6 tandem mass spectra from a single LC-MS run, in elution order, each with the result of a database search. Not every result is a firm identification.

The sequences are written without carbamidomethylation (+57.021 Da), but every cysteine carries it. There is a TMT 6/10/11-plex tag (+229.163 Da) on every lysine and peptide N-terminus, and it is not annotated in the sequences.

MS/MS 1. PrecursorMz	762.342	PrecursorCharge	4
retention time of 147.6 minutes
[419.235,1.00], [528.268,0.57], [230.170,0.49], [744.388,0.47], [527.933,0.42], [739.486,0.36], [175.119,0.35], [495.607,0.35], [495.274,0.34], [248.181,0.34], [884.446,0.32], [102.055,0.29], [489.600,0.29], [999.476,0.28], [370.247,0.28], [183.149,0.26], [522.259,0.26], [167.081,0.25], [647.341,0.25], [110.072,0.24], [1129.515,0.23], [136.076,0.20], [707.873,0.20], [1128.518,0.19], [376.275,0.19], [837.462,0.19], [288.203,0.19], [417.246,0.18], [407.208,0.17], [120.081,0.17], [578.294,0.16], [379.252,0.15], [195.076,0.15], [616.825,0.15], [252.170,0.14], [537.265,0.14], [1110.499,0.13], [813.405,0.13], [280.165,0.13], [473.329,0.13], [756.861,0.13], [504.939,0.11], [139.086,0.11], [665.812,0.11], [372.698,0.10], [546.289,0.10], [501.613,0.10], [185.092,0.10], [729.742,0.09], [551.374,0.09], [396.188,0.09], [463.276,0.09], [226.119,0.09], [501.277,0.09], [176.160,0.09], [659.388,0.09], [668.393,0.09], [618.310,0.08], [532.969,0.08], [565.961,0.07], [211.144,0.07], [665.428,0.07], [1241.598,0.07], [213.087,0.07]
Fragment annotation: 102.06 [E immonium] | 175.12 [y1+] | 230.17 [cleaved tag] | 288.20 [y2+] | 372.70 [y6++] | 396.19 [internal-PPSN] | 407.21 [y7-H3PO4++] | 417.25 [y3+] | 419.24 [b3-H3PO4++] | 546.29 [y4+] | 616.83 [b7-H3PO4++] | 647.34 [y5+] | 665.81 [b7++] | 744.39 [y6+] | 756.86 [b9-H3PO4++] | 813.41 [y7-H3PO4+] | 837.46 [b3-H3PO4+] | 884.45 [y8-H3PO4+] | 999.48 [y9-H3PO4+] | 1128.52 [y10-H3PO4+] | 1129.52 [y10-H3PO4+ M+1] | 1241.60 [y11-H3PO4+]
Proposed peptides:
  S(ph)KT(ph)PPSNLS(ph)PIEDAS(ph)PTEELR, probability 95%
Matched intensity: 43%; From protein: Protein bassoon (Bsn, O88737); Position in protein: 1100-1120; Measured neutral mass: 3045.339 Da

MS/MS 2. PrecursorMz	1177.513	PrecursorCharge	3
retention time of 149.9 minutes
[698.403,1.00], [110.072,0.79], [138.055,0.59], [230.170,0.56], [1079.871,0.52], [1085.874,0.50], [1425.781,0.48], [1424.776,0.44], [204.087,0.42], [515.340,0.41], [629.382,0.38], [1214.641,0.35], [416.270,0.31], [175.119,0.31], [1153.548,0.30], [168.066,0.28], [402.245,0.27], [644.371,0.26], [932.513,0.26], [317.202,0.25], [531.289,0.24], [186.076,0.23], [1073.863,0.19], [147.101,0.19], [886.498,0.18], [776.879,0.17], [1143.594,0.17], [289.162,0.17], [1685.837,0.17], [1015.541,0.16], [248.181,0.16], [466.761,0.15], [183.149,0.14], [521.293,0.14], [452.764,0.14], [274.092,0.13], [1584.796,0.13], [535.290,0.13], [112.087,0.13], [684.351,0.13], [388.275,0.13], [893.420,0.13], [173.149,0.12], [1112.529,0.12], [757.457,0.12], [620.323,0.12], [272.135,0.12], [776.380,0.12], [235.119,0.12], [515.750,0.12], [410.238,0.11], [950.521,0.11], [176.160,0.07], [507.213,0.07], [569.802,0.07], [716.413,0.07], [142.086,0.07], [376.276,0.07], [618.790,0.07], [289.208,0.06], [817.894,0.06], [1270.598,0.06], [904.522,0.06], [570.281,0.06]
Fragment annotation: 110.07 [H immonium] | 112.09 [R-NH3 immonium] | 175.12 [y1+] | 230.17 [cleaved tag] | 235.12 [internal-PH] | 272.14 [y2-NH3+] | 289.16 [y2+] | 289.21 [a1+] | 317.20 [b1+] | 388.28 [a2+] | 402.25 [y3+] | 410.24 [internal-PLAQ] | 416.27 [b2+] | 466.76 [b7-H3PO4++] | 515.34 [b3+] | 515.75 [b7++] | 531.29 [y4+] | 535.29 [b8-H3PO4++] | 618.79 [b9-H3PO4++] | 629.38 [b4+] | 644.37 [y5+] | 698.40 [b5-H3PO4+] | 757.46 [y6+] | 886.50 [y7+] | 932.51 [b7-H3PO4+] | 1015.54 [y8+] | 1143.59 [y9+] | 1214.64 [y10+] | 1424.78 [y12+] | 1425.78 [y12+ M+1] | 1584.80 [y13+] | 1685.84 [y14+]
Proposed peptides:
  SVVNS(ph)PHHS(ph)TQS(ph)DTCPLAQEEILEINR, probability 50%
  SVVNS(ph)PHHS(ph)T(ph)QSDTCPLAQEEILEINR, probability 30%
  SVVNS(ph)PHHS(ph)TQSDT(ph)CPLAQEEILEINR, probability 10%
  none of these, probability 10%
The site of the modification is ambiguous.
From protein: Voltage-gated potassium channel KCNC1 (Kcnc1, P15388); Position in protein: 474-500; Measured neutral mass: 3529.517 Da

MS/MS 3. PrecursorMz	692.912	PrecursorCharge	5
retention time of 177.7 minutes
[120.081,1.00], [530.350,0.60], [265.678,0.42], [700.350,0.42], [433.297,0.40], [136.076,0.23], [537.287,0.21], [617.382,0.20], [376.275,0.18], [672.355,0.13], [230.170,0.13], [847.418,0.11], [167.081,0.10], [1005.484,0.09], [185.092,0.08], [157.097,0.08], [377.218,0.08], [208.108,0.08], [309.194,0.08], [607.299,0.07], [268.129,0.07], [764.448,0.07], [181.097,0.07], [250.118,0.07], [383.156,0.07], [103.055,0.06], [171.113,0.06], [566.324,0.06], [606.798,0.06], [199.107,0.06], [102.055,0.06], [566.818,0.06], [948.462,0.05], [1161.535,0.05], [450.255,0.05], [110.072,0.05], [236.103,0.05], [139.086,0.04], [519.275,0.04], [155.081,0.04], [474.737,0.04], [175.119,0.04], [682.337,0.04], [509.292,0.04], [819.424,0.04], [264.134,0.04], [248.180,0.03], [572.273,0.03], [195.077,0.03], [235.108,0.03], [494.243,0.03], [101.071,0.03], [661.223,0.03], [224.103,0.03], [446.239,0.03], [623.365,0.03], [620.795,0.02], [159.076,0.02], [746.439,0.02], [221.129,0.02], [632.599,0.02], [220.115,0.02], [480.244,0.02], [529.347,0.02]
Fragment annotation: 102.06 [E immonium] | 120.08 [F immonium] | 136.08 [Y immonium] | 155.08 [internal-PG] | 157.10 [internal-PS-CO] | 159.08 [internal-TG] | 167.08 [internal-PS-H2O] | 171.11 [internal-TP-CO] | 181.10 [internal-TP-H2O] | 185.09 [internal-PS] | 199.11 [internal-TP] | 230.17 [cleaved tag] | 235.11 [internal-FS] | 265.68 [y3++] | 309.19 [y4++] | 376.28 [y1+] | 433.30 [y2+] | 450.26 [b2+] | 509.29 [a3+] | 519.28 [b3-H2O+] | 530.35 [y3+] | 537.29 [b3+] | 617.38 [y4+] | 620.80 [y9-H2O++] | 672.36 [a4+] | 682.34 [b4-H2O+] | 700.35 [b4+] | 746.44 [y5-H2O+] | 764.45 [y5+] | 819.42 [a5+] | 847.42 [b5+] | 948.46 [b6+] | 1005.48 [b7+] | 1161.54 [b9-H3PO4+]
Proposed peptides:
  GYSYFTGSS(ph)PPLS(ph)PSTPSES(ph)PTFSPGK, probability 40%
  GYSYFTGSS(ph)PPLS(ph)PST(ph)PSESPTFSPGK, probability 15%
  GYSYFTGS(ph)SPPLS(ph)PSTPSES(ph)PTFSPGK, probability 10%
  GYSYFTGSS(ph)PPLS(ph)PS(ph)TPSESPTFSPGK, probability 5%
  none of these, probability 30%
The site of the modification is ambiguous.
Measured neutral mass: 3459.524 Da

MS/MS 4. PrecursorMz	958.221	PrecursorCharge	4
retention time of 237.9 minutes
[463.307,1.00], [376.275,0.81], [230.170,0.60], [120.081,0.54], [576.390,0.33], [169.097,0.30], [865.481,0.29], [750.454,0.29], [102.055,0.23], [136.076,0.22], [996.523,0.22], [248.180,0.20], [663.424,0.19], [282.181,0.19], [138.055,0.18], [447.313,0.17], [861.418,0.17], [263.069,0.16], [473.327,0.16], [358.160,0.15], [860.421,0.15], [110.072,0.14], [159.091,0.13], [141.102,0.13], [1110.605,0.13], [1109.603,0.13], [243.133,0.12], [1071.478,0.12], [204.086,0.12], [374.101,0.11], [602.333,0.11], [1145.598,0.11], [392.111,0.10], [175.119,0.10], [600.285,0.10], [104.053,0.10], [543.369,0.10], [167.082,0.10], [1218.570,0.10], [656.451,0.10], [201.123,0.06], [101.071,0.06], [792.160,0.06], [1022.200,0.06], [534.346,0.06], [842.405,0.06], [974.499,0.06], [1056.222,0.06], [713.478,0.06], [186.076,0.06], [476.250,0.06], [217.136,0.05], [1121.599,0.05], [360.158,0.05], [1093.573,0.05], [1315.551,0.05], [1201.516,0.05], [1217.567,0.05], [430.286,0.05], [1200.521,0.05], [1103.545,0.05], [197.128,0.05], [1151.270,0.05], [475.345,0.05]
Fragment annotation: 102.06 [E immonium] | 104.05 [M immonium] | 120.08 [F immonium] | 141.10 [internal-PA-CO] | 169.10 [internal-PA] | 201.12 [internal-SI] | 230.17 [cleaved tag] | 243.13 [internal-EL] | 263.07 [internal-DM(ox)] | 282.18 [internal-PAI] | 358.16 [internal-LED] | 360.16 [internal-IMD] | 374.10 [internal-EDM(ox)-H2O] | 376.28 [y1+] | 392.11 [internal-EDM(ox)] | 463.31 [y2+] | 576.39 [y3+] | 602.33 [b4-H3PO4+] | 663.42 [y4+] | 750.45 [y5+] | 860.42 [b6-H3PO4+] | 861.42 [b6-H3PO4+ M+1] | 865.48 [y6+] | 996.52 [y7+] | 1071.48 [b7+] | 1109.60 [y8+] | 1110.61 [y8+ M+1] | 1200.52 [b8+] | 1201.52 [b8+ M+1] | 1217.57 [b9-H3PO4+] | 1218.57 [b9-H3PO4+ M+1] | 1315.55 [b9+]
Proposed peptides:
  TTTS(ph)EELEDM(ox)LESGNPAIFASGIIMDSSISK via the M+2 peak, probability 25%
  TTT(ph)SEELEDM(ox)LESGNPAIFASGIIMDSSISK via the M+2 peak, probability 20%
  TT(ph)TSEELEDM(ox)LESGNPAIFASGIIMDSSISK via the M+2 peak, probability 20%
  T(ph)TTSEELEDM(ox)LESGNPAIFASGIIMDSSISK via the M+2 peak, probability 15%
The site of the modification is ambiguous.
From protein: Syntaxin-1A (Stx1a, O35526); Position in protein: 159-189; Measured neutral mass: 3828.855 Da (M+2 peak)

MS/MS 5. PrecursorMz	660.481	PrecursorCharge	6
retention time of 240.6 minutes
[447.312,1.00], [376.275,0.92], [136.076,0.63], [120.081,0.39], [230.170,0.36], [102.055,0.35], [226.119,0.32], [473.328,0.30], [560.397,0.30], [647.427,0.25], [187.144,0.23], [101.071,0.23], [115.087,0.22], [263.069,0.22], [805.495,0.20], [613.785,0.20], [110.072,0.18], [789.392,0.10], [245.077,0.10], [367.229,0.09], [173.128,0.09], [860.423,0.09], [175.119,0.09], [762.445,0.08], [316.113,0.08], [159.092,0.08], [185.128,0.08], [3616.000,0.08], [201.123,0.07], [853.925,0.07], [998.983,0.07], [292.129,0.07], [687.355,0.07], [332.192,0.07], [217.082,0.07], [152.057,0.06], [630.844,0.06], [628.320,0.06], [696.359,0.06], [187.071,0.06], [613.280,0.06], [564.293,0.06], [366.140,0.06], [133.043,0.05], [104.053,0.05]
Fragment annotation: 101.07 [Q immonium] | 102.06 [E immonium] | 104.05 [M immonium] | 110.07 [H immonium] | 230.17 [cleaved tag] | 316.11 [internal-ADE] | 332.19 [b4-H3PO4++] | 367.23 [b1+] | 376.28 [y1+] | 447.31 [y2+] | 560.40 [y3+] | 647.43 [y4+] | 762.45 [b5-H3PO4+] | 805.50 [y6+] | 860.42 [b5+]
Proposed peptides:
  HLS(ph)NVSS(ph)TGSIDM(ox)VDS(ph)PQLATLADEVSASLAK, probability 20%
  HLS(ph)NVS(ph)STGSIDM(ox)VDS(ph)PQLATLADEVSASLAK, probability 15%
  HLS(ph)NVSSTGS(ph)IDM(ox)VDS(ph)PQLATLADEVSASLAK, probability 10%
  HLS(ph)NVSSTGSIDM(ox)VDS(ph)PQLAT(ph)LADEVSASLAK, probability 5%
  none of these, probability 50%
The site of the modification is ambiguous.
Measured neutral mass: 3956.842 Da

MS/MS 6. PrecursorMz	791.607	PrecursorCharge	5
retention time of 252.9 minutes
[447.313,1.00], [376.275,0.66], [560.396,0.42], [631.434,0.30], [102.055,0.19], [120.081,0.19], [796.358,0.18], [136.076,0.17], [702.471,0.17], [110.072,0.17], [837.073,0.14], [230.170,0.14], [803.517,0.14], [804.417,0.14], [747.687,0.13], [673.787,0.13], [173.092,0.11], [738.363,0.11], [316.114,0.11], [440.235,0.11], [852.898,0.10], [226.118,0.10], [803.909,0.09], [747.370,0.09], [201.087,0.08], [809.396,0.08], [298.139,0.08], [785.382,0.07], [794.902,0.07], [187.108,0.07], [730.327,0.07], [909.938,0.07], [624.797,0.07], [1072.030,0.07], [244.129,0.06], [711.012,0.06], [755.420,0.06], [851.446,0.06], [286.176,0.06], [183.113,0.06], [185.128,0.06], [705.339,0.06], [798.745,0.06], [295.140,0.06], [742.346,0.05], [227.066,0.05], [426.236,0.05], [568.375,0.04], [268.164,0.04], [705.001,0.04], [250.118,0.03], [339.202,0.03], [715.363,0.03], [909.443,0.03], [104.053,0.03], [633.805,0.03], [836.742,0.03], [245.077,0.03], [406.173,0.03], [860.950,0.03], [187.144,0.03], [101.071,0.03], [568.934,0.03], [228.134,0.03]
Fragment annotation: 101.07 [Q immonium] | 102.06 [E immonium] | 173.09 [internal-AT] | 185.13 [internal-LA] | 187.11 [internal-VS] | 201.09 [internal-AE] | 226.12 [internal-PQ] | 227.07 [internal-ED-H2O] | 228.13 [internal-IN] | 230.17 [cleaved tag] | 244.13 [internal-TAA] | 245.08 [internal-ED] | 268.16 [internal-LAT-H2O] | 286.18 [internal-LAT] | 316.11 [internal-AED] | 339.20 [internal-PQL] | 376.28 [y1+] | 440.24 [b5++] | 447.31 [y2+] | 560.40 [y3+] | 568.38 [b3-H3PO4+] | 631.43 [y4+] | 633.81 [b10-H3PO4++] | 673.79 [b10-H2O++] | 702.47 [y5+] | 730.33 [b11-H2O++] | 747.37 [b12-H3PO4++] | 796.36 [b12++] | 803.52 [y6+] | 803.91 [b13-H3PO4++] | 804.42 [b13-H3PO4++ M+1] | 852.90 [b13++] | 909.44 [b14++] | 909.94 [b14++ M+1]
Proposed peptides:
  RLS(ph)NVSSS(ph)GSINLLES(ph)PQLATLAEDVTAALAK, probability 15%
  RLS(ph)NVSS(ph)SGSINLLES(ph)PQLATLAEDVTAALAK, probability 15%
  RLS(ph)NVS(ph)SSGSINLLES(ph)PQLATLAEDVTAALAK, probability 15%
  RLS(ph)NVSSSGS(ph)INLLES(ph)PQLATLAEDVTAALAK, probability 10%
  none of these, probability 45%
The site of the modification is ambiguous.
Measured neutral mass: 3952.999 Da

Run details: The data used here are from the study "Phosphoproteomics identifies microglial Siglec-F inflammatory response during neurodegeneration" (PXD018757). organism=Mus musculus. Sample details: method: TMT labelled, phosphopeptide enrichment, LC-MS/MS. The digesting enzyme was trypsin. The peptide ions were fragmented by HCD.